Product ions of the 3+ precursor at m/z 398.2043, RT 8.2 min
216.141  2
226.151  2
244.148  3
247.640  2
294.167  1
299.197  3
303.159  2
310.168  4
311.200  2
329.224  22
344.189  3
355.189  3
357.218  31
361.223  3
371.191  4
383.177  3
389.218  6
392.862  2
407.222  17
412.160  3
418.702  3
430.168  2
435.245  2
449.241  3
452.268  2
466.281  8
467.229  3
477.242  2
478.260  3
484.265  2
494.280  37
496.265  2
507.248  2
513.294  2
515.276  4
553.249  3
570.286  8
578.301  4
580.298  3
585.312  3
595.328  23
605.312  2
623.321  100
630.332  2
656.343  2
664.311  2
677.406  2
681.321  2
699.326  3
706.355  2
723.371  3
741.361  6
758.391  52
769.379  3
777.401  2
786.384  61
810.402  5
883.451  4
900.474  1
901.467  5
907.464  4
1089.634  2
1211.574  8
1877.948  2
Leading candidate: RSIHEYPKY
Conf.: near certain, 99%
Modified residues: none | Elemental formula: C55H81N15O15 | Calculated monoisotopic mass: 1191.6037 Da | Explained intensity: 79% | Measured neutral mass: 1191.591 Da
Explained peaks: 310.17 [y2 +KY] | 407.22 [y3 +P] | 570.29 [y4 +Y] | 699.33 [y5 +E] | 418.70 [y6^2+ +H] | 244.15 [b2 +RS] | 357.22 [b3 +I] | 494.28 [b4 +H] | 247.64 [b4^2+] | 623.32 [b5 +E] | 786.38 [b6 +Y] | 883.45 [b7 +P] | 389.22 [y3-H2O] | 553.25 [y4-NH3] | 681.32 [y5-H2O] | 477.24 [b4-NH3] | 605.31 [b5-H2O] | 303.16 [b5-H2O^2+] | 769.38 [b6-NH3] | 216.14 [a2] | 329.22 [a3] | 466.28 [a4] | 595.33 [a5] | 758.39 [a6] | 226.15 [PK internal] | 412.16 [HEY-H2O internal] | 430.17 [HEY internal]

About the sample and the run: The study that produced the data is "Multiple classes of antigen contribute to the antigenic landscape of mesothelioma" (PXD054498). This one is from Homo sapiens. Sample conditions: material: pleural effusion cells; clinical group: epithelioid malignant pleural mesothelioma; extract: HLA class I peptides (W6/32 immunoprecipitation). Data were acquired on peptides that had not been treated with a protease. Analysis was carried out on Bruker Daltonics timsTOF series.